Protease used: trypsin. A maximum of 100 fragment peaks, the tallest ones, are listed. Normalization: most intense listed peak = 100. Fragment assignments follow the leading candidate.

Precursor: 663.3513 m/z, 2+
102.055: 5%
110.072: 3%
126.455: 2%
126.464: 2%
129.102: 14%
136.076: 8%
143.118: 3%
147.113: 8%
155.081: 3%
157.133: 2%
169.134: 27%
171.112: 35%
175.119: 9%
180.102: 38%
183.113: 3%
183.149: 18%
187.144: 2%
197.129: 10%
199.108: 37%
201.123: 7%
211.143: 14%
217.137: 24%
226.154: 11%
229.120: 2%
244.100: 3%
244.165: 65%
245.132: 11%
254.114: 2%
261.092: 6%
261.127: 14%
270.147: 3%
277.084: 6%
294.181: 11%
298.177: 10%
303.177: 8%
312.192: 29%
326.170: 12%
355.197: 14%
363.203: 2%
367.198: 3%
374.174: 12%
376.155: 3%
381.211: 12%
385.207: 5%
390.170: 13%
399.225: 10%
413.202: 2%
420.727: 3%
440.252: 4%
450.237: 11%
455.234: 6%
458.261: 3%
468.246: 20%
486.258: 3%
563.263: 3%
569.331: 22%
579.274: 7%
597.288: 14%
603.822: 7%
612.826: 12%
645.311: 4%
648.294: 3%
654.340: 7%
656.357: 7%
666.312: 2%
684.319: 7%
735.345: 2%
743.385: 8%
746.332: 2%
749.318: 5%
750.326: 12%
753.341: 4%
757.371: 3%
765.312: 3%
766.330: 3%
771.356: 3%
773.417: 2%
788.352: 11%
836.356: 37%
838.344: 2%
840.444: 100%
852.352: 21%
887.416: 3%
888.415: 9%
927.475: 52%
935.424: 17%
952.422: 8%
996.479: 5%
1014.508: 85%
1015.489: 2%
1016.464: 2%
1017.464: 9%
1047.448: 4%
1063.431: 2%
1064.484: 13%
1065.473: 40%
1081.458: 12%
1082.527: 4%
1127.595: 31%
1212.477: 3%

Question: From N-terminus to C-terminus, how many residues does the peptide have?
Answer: 13 residues long.

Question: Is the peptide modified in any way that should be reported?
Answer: Negative.

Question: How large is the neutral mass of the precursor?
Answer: Neutral mass: 1324.688 Da; formula: (m/z − 1.00728) × 2.

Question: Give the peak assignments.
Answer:
ion	m/z
y1	147.113
y2	244.165
y5	569.331
y6	656.357
y7	743.385
y8	840.444
y8(2+)	420.727
y9	927.475
y10	1014.508
y11	1127.595
y12(2+)	612.826
b2	199.108
b3	312.192
b4	399.225
b5	486.258
b8	757.371
b11	1082.527
y1-H2O	129.102
y2-H2O	226.154
y3-H2O	355.197
y9-H2O(2+)	455.234
y12-H2O(2+)	603.822
b3-H2O	294.181
b4-H2O	381.211
b5-H2O	468.246
a2	171.112
a5	458.261
prec-H2O(2+)	654.340
internal PV-CO	169.134
internal LS-H2O	183.113
internal PL-CO	183.149
internal PV	197.129
internal LS	201.123
internal PL	211.143
internal VE	229.120
internal PLS	298.177
internal PVE	326.170
internal PLSS	385.207
internal SPVE	413.202
internal PSSPVE	597.288
immonium E	102.055

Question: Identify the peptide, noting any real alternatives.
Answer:
1. TPLSSPSSPVEPK	99%
Likely interfering peptide: LM(+15.99)EVSGEMEGAR, 2+, precursor 662.80. Ions: y1 175.119, b2 261.127, y3 303.177, b3 390.170, y5 563.263, y8 836.356, y9 935.424